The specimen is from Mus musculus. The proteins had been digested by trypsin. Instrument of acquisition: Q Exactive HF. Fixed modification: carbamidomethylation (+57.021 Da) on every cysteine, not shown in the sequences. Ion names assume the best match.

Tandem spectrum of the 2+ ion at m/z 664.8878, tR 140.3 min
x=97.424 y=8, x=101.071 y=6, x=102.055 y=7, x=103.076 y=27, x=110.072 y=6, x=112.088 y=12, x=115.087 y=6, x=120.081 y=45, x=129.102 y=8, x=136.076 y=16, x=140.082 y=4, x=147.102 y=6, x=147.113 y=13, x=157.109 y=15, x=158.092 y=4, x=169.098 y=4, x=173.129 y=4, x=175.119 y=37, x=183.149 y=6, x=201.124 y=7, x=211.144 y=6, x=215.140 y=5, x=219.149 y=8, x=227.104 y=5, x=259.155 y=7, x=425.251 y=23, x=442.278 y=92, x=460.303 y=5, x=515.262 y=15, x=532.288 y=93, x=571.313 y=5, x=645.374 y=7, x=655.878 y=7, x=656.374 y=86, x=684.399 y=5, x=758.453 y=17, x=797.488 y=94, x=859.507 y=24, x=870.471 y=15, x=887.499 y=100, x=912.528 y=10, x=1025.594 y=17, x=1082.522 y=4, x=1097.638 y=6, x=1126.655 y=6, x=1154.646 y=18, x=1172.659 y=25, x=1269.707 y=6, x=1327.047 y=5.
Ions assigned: 887.499 is b7, 797.488 is y7, 532.288 is b4, 442.278 is y4, 656.374 is prec-NH3++, 120.081 is F immonium, 175.119 is y1, 1172.659 is y10, 859.507 is a7, 425.251 is y4-NH3, 1154.646 is b10, 758.453 is b6, 1025.594 is y9, 515.262 is b4-NH3, 870.471 is b7-NH3, 157.109 is y1-H2O, 112.088 is R-NH3 immonium, 912.528 is y8, 645.374 is b5, 102.055 is E immonium, 655.878 is prec-H2O++, 183.149 is internal PL-CO, 211.144 is internal PL, 1126.655 is a10, 1097.638 is b9, 684.399 is y6, 227.104 is internal EP, 571.313 is y5, 158.092 is y1-NH3
Best match: RFLDLLEPLGR
Confidence: 0.99
Formula: C61H101N17O16 | Calculated monoisotopic mass: 1327.7612 Da | Matched intensity: 84% | Bond coverage: 9 of 10 | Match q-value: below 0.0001